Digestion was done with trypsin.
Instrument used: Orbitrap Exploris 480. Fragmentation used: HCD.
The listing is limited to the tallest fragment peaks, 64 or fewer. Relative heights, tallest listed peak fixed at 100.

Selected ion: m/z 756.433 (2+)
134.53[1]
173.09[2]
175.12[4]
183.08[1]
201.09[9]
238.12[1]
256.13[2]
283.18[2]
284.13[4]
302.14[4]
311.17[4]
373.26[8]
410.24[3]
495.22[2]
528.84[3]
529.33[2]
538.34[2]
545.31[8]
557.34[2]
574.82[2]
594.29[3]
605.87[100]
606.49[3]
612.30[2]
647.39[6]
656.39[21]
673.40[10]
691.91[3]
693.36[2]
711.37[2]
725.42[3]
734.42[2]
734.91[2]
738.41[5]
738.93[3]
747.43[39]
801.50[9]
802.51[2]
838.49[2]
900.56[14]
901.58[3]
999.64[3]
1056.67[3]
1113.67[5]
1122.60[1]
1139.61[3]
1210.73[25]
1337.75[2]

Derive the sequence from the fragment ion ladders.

The precursor has m/z 756.433 and charge 2+, which gives a neutral mass of 1510.851 Da.

In the y series, reading runs from the C-terminus and begins at water plus a proton (19.018):
y1 175.12: +156.10 = R
y3 373.26: +198.14 = maybe V + V
y5 545.31: +172.05 = a gap that fits D + G (order open)
y6 673.40: +128.09 = K
y7 801.50: +128.10 = K
y8 900.56: +99.06 = V
y9 999.64: +99.08 = V
y10 1056.67: +57.03 = G
y12 1210.73: +154.06 = a gap that fits G + P (order open)
Spacing between the final y ion and MH+: 301.13 = a gap of unknown composition

Reading the b ions from the N-terminus, with a proton (1.007) as the start:
b2 201.09: +200.08 = a gap that fits A + E (order open)
b3 302.14: +101.05 = T
b 612.30: +310.16 = a gap of unknown composition
b 711.37: +99.07 = V
b 1139.61: +428.24 = a gap of unknown composition
b 1337.75: +198.14 = maybe V + V
Beyond the last b ion, up to the whole peptide (MH+, less water): 156.10 = R

Combined: <gap 200.08>T<gap 154.06>GVVKK<gap 172.05><gap 198.14>R. These steps give only the mass of each gap.

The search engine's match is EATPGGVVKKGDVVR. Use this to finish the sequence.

- EA: calculated 200.080, observed 200.08
- PG: calculated 154.074, observed 154.06
- GD: calculated 172.048, observed 172.05
- VV: calculated 198.137, observed 198.14
Calculated mass 1510.847 Da; observed 1510.851 Da.

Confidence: confident
Peak identities: 173.09 a2, 175.12 y1, 183.08 b2-H2O, 201.09 b2, 238.12 int TPG-H2O, 256.13 int TPG, 284.13 b3-H2O, 302.14 b3, 311.17 int PGGV, 373.26 y3, 410.24 int PGGVV, 495.22 b6-H2O, 528.84 y10(2+), 538.34 int PGGVVK, 545.31 y5, 557.34 y11(2+), 594.29 b7-H2O, 605.87 y12(2+), 612.30 b7, 647.39 y13-H2O(2+), 656.39 y13(2+), 673.40 y6, 691.91 y14(2+), 693.36 b8-H2O, 711.37 b8, 747.43 precursor-H2O(2+), 801.50 y7, 900.56 y8, 999.64 y9, 1056.67 y10, 1113.67 y11, 1122.60 b12-NH3, 1139.61 b12, 1210.73 y12, 1337.75 b14